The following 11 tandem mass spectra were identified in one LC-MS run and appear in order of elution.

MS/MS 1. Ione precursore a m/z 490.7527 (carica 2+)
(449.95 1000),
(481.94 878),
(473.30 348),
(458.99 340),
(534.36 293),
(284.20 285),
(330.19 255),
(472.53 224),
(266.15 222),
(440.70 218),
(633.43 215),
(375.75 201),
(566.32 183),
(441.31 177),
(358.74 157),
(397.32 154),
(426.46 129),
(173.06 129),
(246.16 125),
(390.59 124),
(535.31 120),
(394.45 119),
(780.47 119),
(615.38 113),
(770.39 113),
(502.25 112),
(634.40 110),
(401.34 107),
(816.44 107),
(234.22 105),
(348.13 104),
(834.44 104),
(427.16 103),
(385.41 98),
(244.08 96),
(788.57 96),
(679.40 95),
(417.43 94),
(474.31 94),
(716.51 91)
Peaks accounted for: y2+ +HK (284.20); y3+ +I (397.32); y4+ +H (534.36); y5+ +V (633.43); y6+ +M[+15.9949] (780.47); y7++ +A (426.46); b3+ +EAM[+15.9949] (348.13); b7+ (834.44); y2-H2O+ (266.15); b3-H2O+ (330.19); b5-H2O+ (566.32); b6-H2O+ (679.40); b7-H2O+ (816.44); a2+ (173.06); p-H2O++ (481.94); y4+ M+1 (535.31); y5+ M+1 (634.40)
Rank 1: EAM[+15.9949]VHIHK (99%)
Calculated monoisotopic mass: 979.4909 Da
Residues whose order the peaks leave open: none

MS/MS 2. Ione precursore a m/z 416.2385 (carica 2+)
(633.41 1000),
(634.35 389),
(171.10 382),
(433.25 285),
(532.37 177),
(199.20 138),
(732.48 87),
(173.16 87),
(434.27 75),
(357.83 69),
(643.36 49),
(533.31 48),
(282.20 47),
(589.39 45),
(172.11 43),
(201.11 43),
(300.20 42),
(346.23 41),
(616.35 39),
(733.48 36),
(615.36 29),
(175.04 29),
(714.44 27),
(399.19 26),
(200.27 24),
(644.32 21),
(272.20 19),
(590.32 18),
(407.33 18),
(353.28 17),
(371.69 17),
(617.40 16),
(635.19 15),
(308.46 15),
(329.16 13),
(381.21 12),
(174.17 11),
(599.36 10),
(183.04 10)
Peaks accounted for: y1+ +R (175.04); y3+ +GN (346.23); y4+ +S (433.25); y5+ +V (532.37); y6+ +T (633.41); y7+ +V (732.48); b2+ +VV (199.20); b3+ +T (300.20); b4+ +V (399.19); y6-H2O+ (615.36); y6-NH3+ (616.35); y7-H2O+ (714.44); b3-H2O+ (282.20); a2+ (171.10); y4+ M+1 (434.27); y5+ M+1 (533.31); y6-NH3+ M+1 (617.40); y6+ M+1 (634.35); y7+ M+1 (733.48)
Rank 1: VVTVSGNR (99%)
Calculated monoisotopic mass: 830.4610 Da
Residues whose order the peaks leave open: G6-N7

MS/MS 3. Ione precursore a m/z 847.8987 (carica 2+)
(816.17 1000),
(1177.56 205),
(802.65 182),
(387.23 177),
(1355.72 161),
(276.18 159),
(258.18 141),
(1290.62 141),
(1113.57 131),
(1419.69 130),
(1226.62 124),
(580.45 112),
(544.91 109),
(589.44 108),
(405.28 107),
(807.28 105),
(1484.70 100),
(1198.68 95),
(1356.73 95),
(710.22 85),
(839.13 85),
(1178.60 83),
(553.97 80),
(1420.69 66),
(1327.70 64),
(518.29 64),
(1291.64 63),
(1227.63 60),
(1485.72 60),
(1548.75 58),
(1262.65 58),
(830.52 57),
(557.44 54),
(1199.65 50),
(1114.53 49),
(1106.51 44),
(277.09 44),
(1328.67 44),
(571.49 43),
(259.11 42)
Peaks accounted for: y2+ +EK (276.18); y3+ +E (405.28); y4+ +I (518.29); y5+ +A (589.44); b2+ +M[+15.9949]E (277.09); b9+ (1106.51); b9++ (553.97); b10+ +A (1177.56); b11+ +I (1290.62); b12+ +E (1419.69); b13+ +E (1548.75); y2-H2O+ (258.18); y3-H2O+ (387.23); y5-H2O+ (571.49); b9-H2O++ (544.91); b10-H2O++ (580.45); a11+ (1262.65); y12++ or b12++ (710.22); p-H2O++ (839.13); b10+ M+1 (1178.60); b11+ M+1 (1291.64); b12+ M+1 (1420.69)
Rank 1: M[+15.9949]ENTLRDETAIEEK (90%)
Calculated monoisotopic mass: 1693.7829 Da
Residues whose order the peaks leave open: M1-E2, N3-T9

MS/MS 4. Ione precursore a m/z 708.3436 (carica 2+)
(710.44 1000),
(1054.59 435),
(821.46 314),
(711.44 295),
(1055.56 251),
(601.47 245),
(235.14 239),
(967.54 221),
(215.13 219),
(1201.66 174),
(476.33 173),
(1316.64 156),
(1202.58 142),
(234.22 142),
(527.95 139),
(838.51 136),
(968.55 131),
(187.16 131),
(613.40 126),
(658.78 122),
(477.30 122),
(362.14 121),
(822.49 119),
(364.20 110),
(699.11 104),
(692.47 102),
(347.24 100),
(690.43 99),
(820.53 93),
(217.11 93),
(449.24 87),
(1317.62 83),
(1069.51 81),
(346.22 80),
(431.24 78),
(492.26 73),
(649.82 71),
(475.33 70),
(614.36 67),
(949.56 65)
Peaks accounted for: y2+ +SK (234.22); y3+ +L (347.24); y4+ +E (476.33); y5+ +H (613.40); y6+ +P (710.44); y7+ +Q (838.51); y8+ +E (967.54); y9+ +S (1054.59); y9++ (527.95); y10+ +F (1201.66); y10++ (601.47); y11+ +D (1316.64); y11++ (658.78); b2+ +VD (215.13); b3+ +F (362.14); b4+ +S (449.24); b9+ (1069.51); y2-NH3+ (217.11); y6-H2O+ (692.47); y7-H2O+ (820.53); y7-NH3+ (821.46); y8-H2O+ (949.56); y8-H2O++ (475.33); y11-H2O++ (649.82); b4-H2O+ (431.24); a2+ (187.16); y5+ M+1 (614.36); y6+ M+1 (711.44); y7-NH3+ M+1 (822.49); y8+ M+1 (968.55); y9+ M+1 (1055.56); y10+ M+1 (1202.58); y11+ M+1 (1317.62)
Rank 1: VDFSEQPHELSK (99%)
Calculated monoisotopic mass: 1414.6729 Da
Residues whose order the peaks leave open: S11-K12

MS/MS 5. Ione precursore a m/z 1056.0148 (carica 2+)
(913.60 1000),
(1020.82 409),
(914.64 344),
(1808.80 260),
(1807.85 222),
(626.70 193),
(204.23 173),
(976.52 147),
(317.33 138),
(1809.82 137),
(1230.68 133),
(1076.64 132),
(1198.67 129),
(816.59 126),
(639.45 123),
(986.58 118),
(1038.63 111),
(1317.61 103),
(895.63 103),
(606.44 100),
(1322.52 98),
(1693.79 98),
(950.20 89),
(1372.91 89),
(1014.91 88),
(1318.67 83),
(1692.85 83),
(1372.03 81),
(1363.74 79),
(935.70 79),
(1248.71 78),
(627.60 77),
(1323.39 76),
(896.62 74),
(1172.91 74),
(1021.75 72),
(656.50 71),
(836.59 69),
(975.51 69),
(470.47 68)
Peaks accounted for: y5+ (606.44); y7+ +PL (816.59); y8+ +P (913.60); y9+ +Y (1076.64); y11+ +TA (1248.71); y12+ +D (1363.74); y16++ (950.20); b4+ (470.47); b10+ (1198.67); y8-H2O+ (895.63); y11-H2O+ (1230.68); b11-H2O++ (639.45); y8+ M+1 (914.64)
Rank 1: LVKEDYDTAYPPLTDDQK (90%)
Calculated monoisotopic mass: 2110.0106 Da
Residues whose order the peaks leave open: L1-V2, K3-E4, D5-Y6, T8-A9, P12-L13, T14-K18

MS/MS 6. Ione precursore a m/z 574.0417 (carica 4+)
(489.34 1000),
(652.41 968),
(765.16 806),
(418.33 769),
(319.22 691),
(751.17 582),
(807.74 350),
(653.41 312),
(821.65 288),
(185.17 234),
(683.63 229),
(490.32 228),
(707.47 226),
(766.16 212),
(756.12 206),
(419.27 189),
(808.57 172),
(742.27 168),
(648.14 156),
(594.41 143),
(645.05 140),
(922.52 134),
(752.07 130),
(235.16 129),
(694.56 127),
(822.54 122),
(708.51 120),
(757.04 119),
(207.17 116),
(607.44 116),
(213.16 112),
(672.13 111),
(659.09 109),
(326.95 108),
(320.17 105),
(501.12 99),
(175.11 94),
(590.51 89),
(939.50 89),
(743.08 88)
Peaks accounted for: y1+ +R (175.11); y3+ +GS (319.22); y4+ +V (418.33); y5+ +A (489.34); y6+ +Y (652.41); y6++ (326.95); y18+++ (694.56); b2+ +LV (213.16); b5+ +EDH (594.41); b6+ +I (707.47); b8+ +TN (922.52); b10++ +KE (590.51); b11++ +D (648.14); b12++ +A (683.63); b13++ +Y (765.16); b14++ +I (821.65); b13-H2O++ (756.12); a2+ (185.17); y4+ M+1 (419.27); y5+ M+1 (490.32); y6+ M+1 (653.41); b6+ M+1 (708.51)
Rank 1: LVEDHITNKEDAYIYAVGSR (99%)
Calculated monoisotopic mass: 2292.1386 Da
Residues whose order the peaks leave open: L1-V2, E3-H5, T7-N8, K9-E10, G18-S19

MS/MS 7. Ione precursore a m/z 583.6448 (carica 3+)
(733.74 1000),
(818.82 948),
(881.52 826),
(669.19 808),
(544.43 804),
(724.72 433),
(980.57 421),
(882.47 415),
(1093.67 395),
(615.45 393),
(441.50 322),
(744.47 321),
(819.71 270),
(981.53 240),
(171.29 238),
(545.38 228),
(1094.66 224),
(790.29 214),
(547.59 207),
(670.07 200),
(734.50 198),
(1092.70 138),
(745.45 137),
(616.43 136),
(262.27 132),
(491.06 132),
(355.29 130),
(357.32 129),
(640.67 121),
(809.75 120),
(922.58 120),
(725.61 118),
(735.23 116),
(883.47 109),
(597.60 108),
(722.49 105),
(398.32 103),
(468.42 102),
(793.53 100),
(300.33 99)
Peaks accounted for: y2+ +DK (262.27); y5+ +PGQ (544.43); y6+ +A (615.45); y7+ +E (744.47); y8+ +H (881.52); y8++ (441.50); y9+ +V (980.57); y9++ (491.06); y10+ +L (1093.67); y10++ (547.59); y11+++ +V (398.32); y12++ +S (640.67); y13++ +G (669.19); y14++ +E (733.74); y15++ +I (790.29); y16++ +G (818.82); b2+ +IG (171.29); y16-H2O++ (809.75); y5+ M+1 (545.38); y6+ M+1 (616.43); y7+ M+1 (745.45); y8+ M+1 (882.47); y9+ M+1 (981.53); y10+ M+1 (1094.66)
Rank 1: IGIEGSVLVHEAPGQDK (99%)
Calculated monoisotopic mass: 1747.9105 Da
Residues whose order the peaks leave open: P13-Q15, D16-K17

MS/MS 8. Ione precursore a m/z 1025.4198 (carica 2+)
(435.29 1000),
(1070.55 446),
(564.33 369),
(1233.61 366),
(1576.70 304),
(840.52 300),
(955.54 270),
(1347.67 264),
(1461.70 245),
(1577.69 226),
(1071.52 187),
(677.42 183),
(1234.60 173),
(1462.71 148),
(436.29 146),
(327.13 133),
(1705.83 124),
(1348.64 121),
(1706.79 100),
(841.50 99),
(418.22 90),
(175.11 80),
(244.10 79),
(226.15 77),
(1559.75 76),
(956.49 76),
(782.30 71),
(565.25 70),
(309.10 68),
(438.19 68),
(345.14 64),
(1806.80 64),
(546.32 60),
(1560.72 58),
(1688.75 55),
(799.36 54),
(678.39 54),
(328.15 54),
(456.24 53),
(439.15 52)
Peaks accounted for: y1+ +R (175.11); y3+ +PY (435.29); y4+ +E (564.33); y5+ +L (677.42); y6+ +Y (840.52); y7+ +D (955.54); y8+ +D (1070.55); y9+ +Y (1233.61); y10+ +N (1347.67); y11+ +N (1461.70); y12+ +D (1576.70); y13+ +E (1705.83); y14+ +T (1806.80); b2+ +EN (244.10); b3+ +T (345.14); y3-NH3+ (418.22); y4-H2O+ (546.32); y12-NH3+ (1559.75); y13-NH3+ (1688.75); b2-H2O+ (226.15); b3-H2O+ (327.13); b4-H2O+ (456.24); b7-H2O+ (799.36); y3+ M+1 (436.29); y4+ M+1 (565.25); y5+ M+1 (678.39); y6+ M+1 (841.50); y7+ M+1 (956.49); y8+ M+1 (1071.52); y9+ M+1 (1234.60); y10+ M+1 (1348.64); y11+ M+1 (1462.71); y12-NH3+ M+1 (1560.72); y12+ M+1 (1577.69); y13+ M+1 (1706.79)
Rank 1: ENTEDNNYDDYLEPYR (99%)
Calculated monoisotopic mass: 2048.8236 Da
Residues whose order the peaks leave open: E1-N2, P14-Y15

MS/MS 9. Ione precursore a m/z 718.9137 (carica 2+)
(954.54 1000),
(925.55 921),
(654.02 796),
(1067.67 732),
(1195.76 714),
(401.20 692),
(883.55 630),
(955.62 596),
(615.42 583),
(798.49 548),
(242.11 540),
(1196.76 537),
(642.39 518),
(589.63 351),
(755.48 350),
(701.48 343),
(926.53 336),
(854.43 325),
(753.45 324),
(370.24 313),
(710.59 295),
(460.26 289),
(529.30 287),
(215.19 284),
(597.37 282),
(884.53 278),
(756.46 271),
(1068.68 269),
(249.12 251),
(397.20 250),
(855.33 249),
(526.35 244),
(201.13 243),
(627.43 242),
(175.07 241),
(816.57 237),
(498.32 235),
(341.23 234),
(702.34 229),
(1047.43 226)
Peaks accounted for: y1+ +R (175.07); y3+ +PE (401.20); y4+ +Q (529.30); y5+ +I (642.39); y6+ +I (755.48); y7+ +Q (883.55); y8+ +A (954.54); y9+ +L (1067.67); y10+ +Q (1195.76); b2+ +LQ (242.11); b3+ +Q (370.24); a5+ (526.35); y7+ M+1 (884.53); y8+ M+1 (955.62); y9+ M+1 (1068.68); y10+ M+1 (1196.76)
Rank 1: LQQLAQIIQPER (99%)
Calculated monoisotopic mass: 1435.8147 Da
Residues whose order the peaks leave open: L1-Q2, P10-E11

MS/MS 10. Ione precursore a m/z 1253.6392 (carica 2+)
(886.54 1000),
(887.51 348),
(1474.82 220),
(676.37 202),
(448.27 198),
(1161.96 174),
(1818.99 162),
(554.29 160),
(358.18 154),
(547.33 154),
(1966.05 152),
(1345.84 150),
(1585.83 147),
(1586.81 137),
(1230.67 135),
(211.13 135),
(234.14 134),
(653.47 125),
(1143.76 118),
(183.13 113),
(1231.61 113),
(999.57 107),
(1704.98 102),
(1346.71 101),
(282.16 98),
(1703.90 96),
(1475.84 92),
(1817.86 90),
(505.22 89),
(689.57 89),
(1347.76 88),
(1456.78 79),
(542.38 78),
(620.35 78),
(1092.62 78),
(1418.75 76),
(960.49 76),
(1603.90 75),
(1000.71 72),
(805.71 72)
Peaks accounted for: y2+ +SK (234.14); y4+ +DV (448.27); y5+ +V (547.33); y6+ +E (676.37); y8+ +PI (886.54); y9+ +L (999.57); y11+ +GS (1143.76); y12+ +S (1230.67); y13+ +D (1345.84); y14+ +E (1474.82); y16+ +TQ (1703.90); y17+ +N (1817.86); y21++ (1161.96); b3+ +IAP (282.16); b5+ +IF (542.38); b6+ +F (689.57); y14-H2O+ (1456.78); y15-NH3+ (1585.83); b15-NH3+ (1603.90); y8+ M+1 (887.51); y9+ M+1 (1000.71); y12+ M+1 (1231.61); y13+ M+1 (1346.71); y14+ M+1 (1475.84); y15-NH3+ M+1 (1586.81); y16+ M+1 (1704.98)
Rank 1: IAPIFFNTQEDSGSLPIEVDVSK (99%)
Calculated monoisotopic mass: 2505.2639 Da
Residues whose order the peaks leave open: I1-A2, I4-F5, T8-Q9, G13-S14, P16-I17, D20-V21, S22-K23

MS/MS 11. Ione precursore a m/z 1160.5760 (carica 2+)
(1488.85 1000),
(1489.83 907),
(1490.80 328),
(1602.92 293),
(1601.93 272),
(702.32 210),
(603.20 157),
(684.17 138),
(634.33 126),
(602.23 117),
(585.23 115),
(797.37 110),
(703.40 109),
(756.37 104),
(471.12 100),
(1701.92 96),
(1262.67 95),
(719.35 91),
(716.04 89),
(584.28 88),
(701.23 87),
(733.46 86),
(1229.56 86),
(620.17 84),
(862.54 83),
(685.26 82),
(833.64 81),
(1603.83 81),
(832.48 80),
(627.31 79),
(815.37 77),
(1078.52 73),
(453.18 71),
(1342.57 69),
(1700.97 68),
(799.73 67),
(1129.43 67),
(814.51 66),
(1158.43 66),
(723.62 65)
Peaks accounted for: y6+ (634.33); y7+ +V (733.46); y8+ +E (862.54); y10+ +TD (1078.52); y12+ +AL (1262.67); y14+ +PE (1488.85); y15+ +L (1601.93); y16+ +V (1700.97); b6+ (620.17); b7+ +V (719.35); b8+ +L (832.48); b11+ +PEA (1129.43); b5-H2O+ (471.12); b6-H2O+ (602.23); b6-NH3+ (603.20); b7-H2O+ (701.23); b7-NH3+ (702.32); b8-H2O+ (814.51); b8-NH3+ (815.37); b7-NH3+ M+1 (703.40); y14+ M+1 (1489.83); y15+ M+1 (1602.92)
Rank 1: SNEGTMVLPEALTDEVTAMALK (90%)
Calculated monoisotopic mass: 2319.1338 Da
Residues whose order the peaks leave open: S1-M6, P9-E10, T13-D14, T17-K22

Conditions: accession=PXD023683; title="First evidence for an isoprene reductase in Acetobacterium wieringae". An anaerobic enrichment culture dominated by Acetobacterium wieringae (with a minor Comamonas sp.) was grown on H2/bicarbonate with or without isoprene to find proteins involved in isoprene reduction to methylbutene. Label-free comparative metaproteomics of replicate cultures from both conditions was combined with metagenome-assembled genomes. Conditions of this sample: organism: enrichment culture (Acetobacterium wieringae and Comamonas sp.); material: cells; medium: H2/bicarbonate minimal medium; treatment: no isoprene; time: 10 days. The protease used was trypsin. These are HCD spectra acquired on Orbitrap Fusion Lumos. The fragment scans are low resolution (about ±0.5 m/z).